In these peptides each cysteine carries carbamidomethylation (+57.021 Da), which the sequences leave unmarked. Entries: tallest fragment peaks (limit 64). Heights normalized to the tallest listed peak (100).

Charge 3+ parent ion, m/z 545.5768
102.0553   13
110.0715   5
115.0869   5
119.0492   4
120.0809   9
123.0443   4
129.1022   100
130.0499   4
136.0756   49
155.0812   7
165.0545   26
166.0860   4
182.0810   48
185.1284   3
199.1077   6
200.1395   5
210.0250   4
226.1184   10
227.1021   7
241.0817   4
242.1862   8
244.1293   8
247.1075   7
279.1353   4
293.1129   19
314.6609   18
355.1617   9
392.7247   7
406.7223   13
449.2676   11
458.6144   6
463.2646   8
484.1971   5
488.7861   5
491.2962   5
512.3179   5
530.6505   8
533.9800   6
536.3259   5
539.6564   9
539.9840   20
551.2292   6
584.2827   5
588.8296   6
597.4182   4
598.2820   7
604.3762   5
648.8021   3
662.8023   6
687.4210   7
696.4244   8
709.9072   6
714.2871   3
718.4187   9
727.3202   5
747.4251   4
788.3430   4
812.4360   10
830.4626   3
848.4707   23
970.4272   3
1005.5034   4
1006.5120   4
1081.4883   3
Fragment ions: 182.0810 is y1 +Y, 551.2292 is b4, 714.2871 is b5 +Y, 970.4272 is b8 +GKA, 598.2820 is b11 2+ +PGA, 662.8023 is b12 2+ +E, 727.3202 is b13 2+ +E, 293.1129 is y2-H2O, 226.1184 is APG internal, 355.1617 is PGAE internal, 102.0553 is Imm-E, 120.0809 is Imm-F, 136.0756 is Imm-Y
Sequences that fit:
1. KFCDYGKAPGAEEY [0.90]
Mods: only the fixed ones; Elemental formula: C73H103N17O24S; Calculated mass: 1633.7083 Da; Precursor mass error: +0.2 ppm; Share of listed intensity explained: 29%; From protein: 2',3'-cyclic-nucleotide 3'-phosphodiesterase (CNP, P09543); Observed mass: 1633.709 Da; Order not fixed by the main ion series: K1-D4, G6-A8, P9-A11

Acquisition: Biological source: Homo sapiens. Experimental condition: material: prefrontal cortex, sarkosyl-insoluble filament extract; clinical group: FTLD-TDP type C; extract: sarkosyl-insoluble, chymotrypsin digest; fraction: 3. Digest: chymotrypsin. Measured on Q Exactive Plus (HCD).